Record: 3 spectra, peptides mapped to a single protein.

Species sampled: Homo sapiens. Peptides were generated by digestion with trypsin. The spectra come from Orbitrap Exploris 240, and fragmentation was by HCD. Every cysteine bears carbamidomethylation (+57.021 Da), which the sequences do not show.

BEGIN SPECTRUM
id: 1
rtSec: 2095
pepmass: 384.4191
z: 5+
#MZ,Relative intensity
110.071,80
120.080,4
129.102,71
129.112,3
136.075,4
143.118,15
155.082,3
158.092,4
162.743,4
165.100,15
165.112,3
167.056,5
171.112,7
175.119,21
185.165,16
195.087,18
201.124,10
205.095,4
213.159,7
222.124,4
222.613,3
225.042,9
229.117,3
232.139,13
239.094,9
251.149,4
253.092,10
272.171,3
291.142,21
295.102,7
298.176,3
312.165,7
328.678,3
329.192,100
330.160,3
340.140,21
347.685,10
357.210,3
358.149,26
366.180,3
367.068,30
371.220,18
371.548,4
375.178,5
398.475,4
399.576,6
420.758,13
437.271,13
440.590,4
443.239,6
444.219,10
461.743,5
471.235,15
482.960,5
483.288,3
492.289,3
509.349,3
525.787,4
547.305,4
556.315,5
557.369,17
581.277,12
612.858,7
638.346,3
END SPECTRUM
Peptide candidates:
#1 HGYIKGIVKDIIHDPGR, secure
Ion assignments: 110.071 H immonium, 129.112 R immonium, 136.075 Y immonium, 143.118 internal GI-CO, 155.082 internal PG, 158.092 y1-NH3, 165.100 y3^2, 171.112 internal GI, 175.119 y1, 185.165 internal IV-CO, 195.087 b2, 201.124 internal DI-CO, 213.159 internal IV, 222.613 y4^2, 229.117 internal DI, 232.139 y2, 251.149 internal IH, 253.092 internal HD, 291.142 y5^2, 312.165 y3-NH3, 328.678 b6^2, 329.192 y3, 340.140 b3-H2O, 347.685 y6^2, 357.210 internal KDI, 358.149 b3, 440.590 y12^3, 443.239 a4, 444.219 y4, 461.743 y8^2, 471.235 b4, 483.288 y13^3, 492.289 b13^3, 525.787 y9^2, 547.305 b10-H2O^2, 556.315 b10^2, 581.277 y5, 612.858 b11^2, 638.346 b6-H2O

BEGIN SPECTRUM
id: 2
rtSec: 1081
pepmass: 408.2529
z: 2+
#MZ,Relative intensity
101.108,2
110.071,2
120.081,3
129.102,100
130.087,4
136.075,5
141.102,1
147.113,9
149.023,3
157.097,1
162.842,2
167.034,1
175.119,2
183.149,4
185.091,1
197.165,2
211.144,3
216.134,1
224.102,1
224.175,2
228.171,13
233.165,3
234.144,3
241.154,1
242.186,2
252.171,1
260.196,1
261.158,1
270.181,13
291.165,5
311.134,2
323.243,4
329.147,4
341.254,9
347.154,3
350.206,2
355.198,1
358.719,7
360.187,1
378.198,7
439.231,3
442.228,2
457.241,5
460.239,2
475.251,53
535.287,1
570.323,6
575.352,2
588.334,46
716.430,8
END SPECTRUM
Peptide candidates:
#1 VKLPSGSK, secure
Ion assignments: 101.108 K immonium, 129.102 y1-H2O, 130.087 y1-NH3, 147.113 y1, 157.097 internal PS-CO, 185.091 internal PS, 211.144 b2-NH3, 216.134 y2-H2O, 228.171 b2, 234.144 y2, 242.186 internal KL, 291.165 y3, 323.243 b3-H2O, 329.147 internal PSGS, 341.254 b3, 350.206 y7-NH3^2, 355.198 internal LPSG, 358.719 y7^2, 360.187 y4-H2O, 378.198 y4, 457.241 y5-H2O, 475.251 y5, 570.323 y6-H2O, 588.334 y6, 716.430 y7

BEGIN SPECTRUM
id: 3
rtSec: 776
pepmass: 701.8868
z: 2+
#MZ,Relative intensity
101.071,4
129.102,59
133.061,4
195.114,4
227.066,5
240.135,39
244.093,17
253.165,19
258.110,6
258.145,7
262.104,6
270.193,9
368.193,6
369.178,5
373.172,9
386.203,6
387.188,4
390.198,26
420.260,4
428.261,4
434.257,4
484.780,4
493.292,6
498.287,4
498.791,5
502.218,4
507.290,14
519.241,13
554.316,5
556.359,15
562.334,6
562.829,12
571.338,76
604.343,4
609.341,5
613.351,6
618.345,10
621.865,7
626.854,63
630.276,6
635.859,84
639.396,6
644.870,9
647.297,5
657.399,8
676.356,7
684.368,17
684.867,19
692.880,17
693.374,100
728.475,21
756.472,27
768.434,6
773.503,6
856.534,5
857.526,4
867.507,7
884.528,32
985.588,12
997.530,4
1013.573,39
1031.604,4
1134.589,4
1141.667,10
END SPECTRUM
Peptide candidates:
#1 LRGTKTVQEKEN, secure
Ion assignments: 101.071 Q immonium, 133.061 y1, 240.135 internal EK-H2O, 244.093 y2-H2O, 253.165 b2-NH3, 258.110 internal QE, 258.145 internal EK, 262.104 y2, 270.193 b2, 368.193 internal QEK-H2O, 369.178 internal EKE-H2O, 373.172 y3-NH3, 386.203 internal QEK, 387.188 internal EKE, 390.198 y3, 428.261 b4, 434.257 b8-NH3^2, 498.287 b9-H2O^2, 498.791 b9-H2O^2 M+1, 502.218 y4-NH3, 507.290 b9^2, 519.241 y4, 556.359 b5, 562.334 b10-H2O^2, 562.829 b10-NH3^2, 571.338 b10^2, 626.854 b11-H2O^2, 630.276 y5-NH3, 635.859 b11^2, 639.396 b6-H2O, 647.297 y5, 657.399 b6, 692.880 parent-H2O^2, 693.374 parent-NH3^2, 728.475 a7, 756.472 b7, 856.534 a8, 867.507 b8-NH3, 884.528 b8, 1013.573 b9, 1141.667 b10

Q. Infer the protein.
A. Large ribosomal subunit protein uL2 (RPL8, P62917).

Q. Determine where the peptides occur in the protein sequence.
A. HGYIKGIVKDIIHDPGR (38-54), VKLPSGSK (148-155), LRGTKTVQEKEN (246-257).

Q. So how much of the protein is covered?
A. covered=37; length=257 residues; coverage=14%